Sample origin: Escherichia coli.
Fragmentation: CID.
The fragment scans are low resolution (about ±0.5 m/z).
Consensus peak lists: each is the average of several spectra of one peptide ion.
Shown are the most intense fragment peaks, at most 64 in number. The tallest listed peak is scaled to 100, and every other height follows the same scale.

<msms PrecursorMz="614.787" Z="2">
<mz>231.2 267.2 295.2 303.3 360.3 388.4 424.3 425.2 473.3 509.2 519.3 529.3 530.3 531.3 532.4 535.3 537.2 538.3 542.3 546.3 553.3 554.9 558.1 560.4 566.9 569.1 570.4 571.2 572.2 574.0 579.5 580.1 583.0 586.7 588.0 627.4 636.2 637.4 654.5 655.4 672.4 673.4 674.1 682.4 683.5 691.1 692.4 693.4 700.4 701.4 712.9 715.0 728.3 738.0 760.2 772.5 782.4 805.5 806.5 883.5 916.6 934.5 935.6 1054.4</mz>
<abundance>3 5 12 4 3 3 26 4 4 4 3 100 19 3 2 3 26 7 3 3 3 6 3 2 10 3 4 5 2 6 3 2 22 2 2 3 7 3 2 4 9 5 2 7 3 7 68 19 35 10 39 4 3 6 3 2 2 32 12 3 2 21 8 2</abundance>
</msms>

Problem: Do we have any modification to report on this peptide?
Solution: Yes, it is modified: oxidation on M1.

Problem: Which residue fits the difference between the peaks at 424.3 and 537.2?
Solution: The gap amounts to 112.9; the matching residue is leucine or isoleucine (L/I) at residue mass 113.1.

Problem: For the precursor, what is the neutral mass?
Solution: 1227.559 Da, the result of (m/z minus 1.00728) times 2.

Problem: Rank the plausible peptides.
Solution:
* M(ox)FELYPEQR (99%)

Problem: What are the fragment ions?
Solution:
267.2: a2
295.2: b2
303.3: y2
424.3: b3
425.2: b3 isotope
519.3: b4-H2O
529.3: y4
530.3: y4 isotope
537.2: b4
538.3: b4 isotope
672.4: a5
682.4: b5-H2O
683.5: b5-H2O isotope
692.4: y5
693.4: y5 isotope
700.4: b5
701.4: b5 isotope
805.5: y6
806.5: y6 isotope
916.6: y7-H2O
934.5: y7
935.6: y7 isotope